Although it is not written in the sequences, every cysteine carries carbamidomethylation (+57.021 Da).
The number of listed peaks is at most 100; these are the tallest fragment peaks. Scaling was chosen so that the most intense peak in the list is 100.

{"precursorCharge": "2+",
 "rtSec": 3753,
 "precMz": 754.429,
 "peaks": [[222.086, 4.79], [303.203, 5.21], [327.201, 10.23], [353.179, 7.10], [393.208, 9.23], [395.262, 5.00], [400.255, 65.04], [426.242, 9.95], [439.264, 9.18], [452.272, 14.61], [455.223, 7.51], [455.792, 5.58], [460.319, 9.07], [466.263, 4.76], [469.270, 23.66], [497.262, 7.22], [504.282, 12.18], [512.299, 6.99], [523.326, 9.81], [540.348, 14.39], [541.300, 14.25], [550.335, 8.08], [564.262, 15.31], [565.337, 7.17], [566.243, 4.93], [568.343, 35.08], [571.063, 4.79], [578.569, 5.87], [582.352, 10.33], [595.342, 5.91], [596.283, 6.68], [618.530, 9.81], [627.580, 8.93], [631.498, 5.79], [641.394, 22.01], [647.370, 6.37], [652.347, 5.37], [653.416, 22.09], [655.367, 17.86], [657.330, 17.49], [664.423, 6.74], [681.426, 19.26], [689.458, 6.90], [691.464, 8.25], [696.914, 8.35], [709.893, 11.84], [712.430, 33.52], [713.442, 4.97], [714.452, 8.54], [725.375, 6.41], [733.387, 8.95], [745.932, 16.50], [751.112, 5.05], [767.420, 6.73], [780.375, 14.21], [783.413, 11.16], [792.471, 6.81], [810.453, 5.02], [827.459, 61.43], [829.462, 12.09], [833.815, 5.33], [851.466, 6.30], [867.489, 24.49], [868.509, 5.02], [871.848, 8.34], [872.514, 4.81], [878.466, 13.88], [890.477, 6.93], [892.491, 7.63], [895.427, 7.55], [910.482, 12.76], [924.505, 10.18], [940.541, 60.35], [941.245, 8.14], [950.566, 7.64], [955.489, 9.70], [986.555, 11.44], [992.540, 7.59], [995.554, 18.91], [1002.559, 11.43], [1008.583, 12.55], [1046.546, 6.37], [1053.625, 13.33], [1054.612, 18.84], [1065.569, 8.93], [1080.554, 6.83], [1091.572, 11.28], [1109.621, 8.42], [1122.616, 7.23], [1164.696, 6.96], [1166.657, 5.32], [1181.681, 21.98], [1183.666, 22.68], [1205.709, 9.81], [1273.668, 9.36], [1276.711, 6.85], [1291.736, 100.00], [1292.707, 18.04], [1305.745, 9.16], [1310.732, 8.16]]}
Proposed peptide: VVQQLIDAGAIPVGK
Certainty: 90%
Chemical formula: C68H118N18O20; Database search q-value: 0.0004; Neutral mass: 1506.843 Da
Peak labels: 303.203: y3, 327.201: b3, 400.255: y4, 540.348: a5, 550.335: b5-H2O, 568.343: b5, 641.394: y7, 655.367: y13++, 681.426: b6, 712.430: y8, 745.932: parent-NH3++, 827.459: y9, 867.489: b8, 924.505: b9, 940.541: y10, 995.554: b10, 1053.625: y11, 1181.681: y12, 1291.736: y13-H2O, 1292.707: y13-NH3

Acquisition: The proteins had been digested by trypsin. Spectra were acquired on timsTOF Pro.